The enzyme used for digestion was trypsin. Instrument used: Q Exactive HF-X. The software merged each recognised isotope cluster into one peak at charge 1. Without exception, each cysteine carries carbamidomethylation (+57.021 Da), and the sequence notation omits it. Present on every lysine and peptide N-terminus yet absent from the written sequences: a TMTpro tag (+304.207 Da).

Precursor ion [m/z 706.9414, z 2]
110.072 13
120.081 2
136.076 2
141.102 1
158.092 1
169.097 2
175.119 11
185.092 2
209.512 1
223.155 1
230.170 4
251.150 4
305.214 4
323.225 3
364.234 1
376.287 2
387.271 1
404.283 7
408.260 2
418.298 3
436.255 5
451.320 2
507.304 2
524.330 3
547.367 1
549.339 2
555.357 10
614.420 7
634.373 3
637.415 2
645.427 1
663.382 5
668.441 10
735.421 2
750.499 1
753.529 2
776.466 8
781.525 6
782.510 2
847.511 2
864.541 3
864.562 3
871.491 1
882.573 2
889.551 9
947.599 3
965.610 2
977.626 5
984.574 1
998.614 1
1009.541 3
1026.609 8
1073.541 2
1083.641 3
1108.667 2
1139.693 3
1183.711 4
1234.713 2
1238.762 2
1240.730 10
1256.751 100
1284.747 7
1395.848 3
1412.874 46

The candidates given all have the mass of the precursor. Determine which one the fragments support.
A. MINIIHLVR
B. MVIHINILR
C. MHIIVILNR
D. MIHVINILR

The answer is A. b and y ions matched in the spectrum: 15 for A, 4 for B, 6 for C and 7 for D.

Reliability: 99%
What each peak is:
110.072,imm(H)
158.092,y1-17
175.119,y1
305.214,tag ion
364.234,internal-IIH
387.271,y3
408.260,a1
436.255,b1
507.304,y4-17
524.330,y4
549.339,b2
637.415,y5
663.382,b3
750.499,y6
776.466,b4
847.511,y7-17
864.541,y7
889.551,b5
977.626,y8
998.614,a6
1026.609,b6
1139.693,b7
1238.762,b8
1412.874,prec